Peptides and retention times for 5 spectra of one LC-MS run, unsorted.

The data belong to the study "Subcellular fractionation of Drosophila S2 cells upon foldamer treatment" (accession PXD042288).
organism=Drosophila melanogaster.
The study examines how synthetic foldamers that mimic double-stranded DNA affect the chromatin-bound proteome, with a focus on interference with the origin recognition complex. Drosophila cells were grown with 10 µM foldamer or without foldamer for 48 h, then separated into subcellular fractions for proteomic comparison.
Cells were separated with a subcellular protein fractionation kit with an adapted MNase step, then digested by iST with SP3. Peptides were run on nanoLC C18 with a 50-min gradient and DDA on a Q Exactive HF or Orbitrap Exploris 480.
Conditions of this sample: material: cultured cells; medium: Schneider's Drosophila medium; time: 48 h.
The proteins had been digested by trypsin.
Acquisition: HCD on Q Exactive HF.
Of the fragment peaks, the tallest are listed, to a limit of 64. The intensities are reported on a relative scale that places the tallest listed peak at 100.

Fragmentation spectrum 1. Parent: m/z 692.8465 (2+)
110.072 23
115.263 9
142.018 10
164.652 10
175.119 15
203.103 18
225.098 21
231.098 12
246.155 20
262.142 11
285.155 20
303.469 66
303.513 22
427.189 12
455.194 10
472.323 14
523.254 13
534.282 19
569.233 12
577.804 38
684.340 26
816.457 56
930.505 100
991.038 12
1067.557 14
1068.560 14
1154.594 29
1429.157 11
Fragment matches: {"immonium H": 110.072, "y1": 175.119, "a2": 203.103, "internal-SH": 225.098, "b2": 231.098, "y2": 246.155, "b4": 455.194, "y4": 472.323, "y9^2": 534.282, "b5": 569.233, "y10^2": 577.804, "parent-17^2": 684.340, "y7": 816.457, "y8": 930.505, "y9": 1067.557, "y9 M+1": 1068.560, "y10": 1154.594}
Best hit: TESHNSQELIAR (0.99)
RT (min): 26.5

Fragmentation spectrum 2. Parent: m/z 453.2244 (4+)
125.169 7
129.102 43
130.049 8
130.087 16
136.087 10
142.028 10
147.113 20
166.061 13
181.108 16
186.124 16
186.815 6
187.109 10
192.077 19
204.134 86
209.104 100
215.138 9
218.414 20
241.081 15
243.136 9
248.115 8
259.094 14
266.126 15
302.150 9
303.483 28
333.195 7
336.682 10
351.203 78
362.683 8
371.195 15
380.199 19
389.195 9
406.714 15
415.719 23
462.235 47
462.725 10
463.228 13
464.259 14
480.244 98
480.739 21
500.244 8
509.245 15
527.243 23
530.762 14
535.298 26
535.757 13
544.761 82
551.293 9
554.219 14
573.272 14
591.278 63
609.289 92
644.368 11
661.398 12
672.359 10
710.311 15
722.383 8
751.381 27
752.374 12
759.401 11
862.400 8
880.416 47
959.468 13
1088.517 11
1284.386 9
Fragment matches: {"y1-18": 129.102, "y1-17": 130.087, "y1": 147.113, "a2": 181.108, "y2-18": 186.124, "y2-17": 187.109, "y2": 204.134, "b2": 209.104, "internal-EI-28": 215.138, "internal-EE-18": 241.081, "internal-EI": 243.136, "b3-18": 248.115, "internal-EE": 259.094, "b3": 266.126, "y3-18": 333.195, "b7^2": 336.682, "y3": 351.203, "b8-18^2": 371.195, "b8^2": 380.199, "b9-18^2": 406.714, "b9^2": 415.719, "y4-18": 462.235, "y4": 480.244, "b6": 535.298, "b11-18^2": 535.757, "b11^2": 544.761, "y5-18": 591.278, "y5": 609.289, "a7": 644.368, "b7": 672.359, "y6": 722.383, "b8": 759.401, "b10": 959.468, "b11": 1088.517}
Best hit: AHGIGVHSAEEIEEFGK (0.99)
RT (min): 39.9

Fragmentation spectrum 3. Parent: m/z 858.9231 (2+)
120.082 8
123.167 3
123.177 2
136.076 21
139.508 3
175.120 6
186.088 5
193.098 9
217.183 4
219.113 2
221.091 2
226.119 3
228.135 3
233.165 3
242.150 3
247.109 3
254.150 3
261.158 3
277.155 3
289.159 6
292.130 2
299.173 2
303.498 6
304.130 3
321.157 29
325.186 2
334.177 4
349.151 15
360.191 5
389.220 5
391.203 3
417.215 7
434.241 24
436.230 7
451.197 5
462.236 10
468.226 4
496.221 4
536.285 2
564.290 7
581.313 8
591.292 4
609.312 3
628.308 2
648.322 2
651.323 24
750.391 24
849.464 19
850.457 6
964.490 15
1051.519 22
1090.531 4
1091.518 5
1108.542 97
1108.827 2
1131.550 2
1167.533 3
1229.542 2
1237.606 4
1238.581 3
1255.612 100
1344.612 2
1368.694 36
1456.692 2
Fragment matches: {"immonium F": 120.082, "immonium Y": 136.076, "y1": 175.120, "b3": 186.088, "internal-GY-28": 193.098, "internal-GY": 221.091, "internal-YL": 277.155, "y2": 289.159, "internal-AGY": 292.130, "a4": 321.157, "internal-GYL": 334.177, "b4": 349.151, "a5": 434.241, "y3": 436.230, "b5": 462.236, "y4": 564.290, "b6-18": 591.292, "y11^2": 628.308, "b7-18": 648.322, "y5": 651.323, "y6": 750.391, "y7": 849.464, "y8": 964.490, "y9": 1051.519, "y10-18": 1090.531, "y10-17": 1091.518, "y10": 1108.542, "y11-18": 1237.606, "y11-17": 1238.581, "y11": 1255.612, "y12": 1368.694}
Best hit: GAGYLFGSDVVSQFNR (0.99)
RT (min): 57.8

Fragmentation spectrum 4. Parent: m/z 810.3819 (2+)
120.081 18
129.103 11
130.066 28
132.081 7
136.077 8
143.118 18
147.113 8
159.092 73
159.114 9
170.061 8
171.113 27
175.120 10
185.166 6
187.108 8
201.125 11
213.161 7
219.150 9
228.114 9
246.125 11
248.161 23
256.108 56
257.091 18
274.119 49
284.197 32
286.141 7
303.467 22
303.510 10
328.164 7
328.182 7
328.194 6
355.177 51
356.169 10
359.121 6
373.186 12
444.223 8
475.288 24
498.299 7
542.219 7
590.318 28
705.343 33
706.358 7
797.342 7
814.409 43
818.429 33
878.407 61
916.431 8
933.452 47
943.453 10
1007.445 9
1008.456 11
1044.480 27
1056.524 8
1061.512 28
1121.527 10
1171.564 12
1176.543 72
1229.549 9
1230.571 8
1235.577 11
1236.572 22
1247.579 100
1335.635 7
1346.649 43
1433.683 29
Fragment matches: {"y1-18": 129.103, "internal-VA-28": 143.118, "y1": 147.113, "immonium W": 159.092, "internal-SV-28": 159.114, "internal-VA": 171.113, "internal-SV": 187.108, "a2": 246.125, "y2": 248.161, "b2-18": 256.108, "b2": 274.119, "internal-VAD": 286.141, "b3-18": 355.177, "internal-DQD": 359.121, "b3": 373.186, "b4": 444.223, "y4": 475.288, "y5": 590.318, "y6": 705.343, "y7": 818.429, "y8-17": 916.431, "y8": 933.452, "y9-17": 1044.480, "y9": 1061.512, "y10": 1176.543, "y11": 1247.579, "y12": 1346.649, "y13": 1433.683}
Best hit: WSVADQDLDDNLTK (0.99)
RT (min): 49.3

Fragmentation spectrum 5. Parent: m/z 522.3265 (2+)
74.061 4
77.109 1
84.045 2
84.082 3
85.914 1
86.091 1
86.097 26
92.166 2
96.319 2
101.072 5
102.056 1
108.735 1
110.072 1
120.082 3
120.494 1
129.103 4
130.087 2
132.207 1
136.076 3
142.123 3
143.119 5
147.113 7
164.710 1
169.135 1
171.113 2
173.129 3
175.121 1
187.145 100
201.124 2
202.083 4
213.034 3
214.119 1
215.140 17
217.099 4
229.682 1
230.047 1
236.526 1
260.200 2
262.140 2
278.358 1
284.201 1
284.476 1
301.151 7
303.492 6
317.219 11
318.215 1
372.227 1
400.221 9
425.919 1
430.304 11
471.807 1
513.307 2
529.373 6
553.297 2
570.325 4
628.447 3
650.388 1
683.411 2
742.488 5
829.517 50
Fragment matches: {"a1": 74.061, "immonium K-17": 84.082, "immonium L/I": 86.097, "y1-18": 129.103, "y1-17": 130.087, "internal-IG-28": 143.119, "y1": 147.113, "internal-IG": 171.113, "internal-IS-28": 173.129, "a2": 187.145, "internal-IS": 201.124, "internal-SN": 202.083, "internal-NV": 214.119, "b2": 215.140, "y2": 260.200, "internal-SNV": 301.151, "y3": 317.219, "internal-SNVV": 400.221, "y4": 430.304, "y9^2": 471.807, "y5": 529.373, "y6": 628.447, "y7": 742.488, "y8": 829.517}
Best hit: TISNVVIGLK (0.99)
RT (min): 45.5